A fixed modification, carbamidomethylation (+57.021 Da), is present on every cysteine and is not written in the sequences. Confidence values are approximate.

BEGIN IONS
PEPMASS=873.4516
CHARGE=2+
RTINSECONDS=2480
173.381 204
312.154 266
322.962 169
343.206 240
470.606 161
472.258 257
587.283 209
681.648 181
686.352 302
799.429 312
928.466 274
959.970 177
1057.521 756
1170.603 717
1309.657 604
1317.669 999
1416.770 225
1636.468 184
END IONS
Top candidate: ISEVFLEEIVDEPRA (0.99)
PTMs: none
Share of listed intensity explained: 69%
Backbone bonds with an ion: 9 of 14
Precursor neutral mass: 1744.889 Da
Order not shown by the fragments: I1-V4, P13-A15
Marked peaks: 1317.669 [y11+], 1057.521 [y9+], 1170.603 [y10+], 799.429 [y7+], 686.352 [y6+], 928.466 [y8+], 312.154 [b3-H2O+], 472.258 [y4+], 343.206 [y3+], 587.283 [y5+]

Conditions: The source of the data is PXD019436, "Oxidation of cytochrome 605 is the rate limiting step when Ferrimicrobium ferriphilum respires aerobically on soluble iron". Sample species: Ferrimicrobium acidiphilum DSM 19497. Recorded for this sample: strain: DSM 19497; material: cells. Protease: trypsin. Fragment spectra were generated by HCD and measured on Orbitrap Fusion.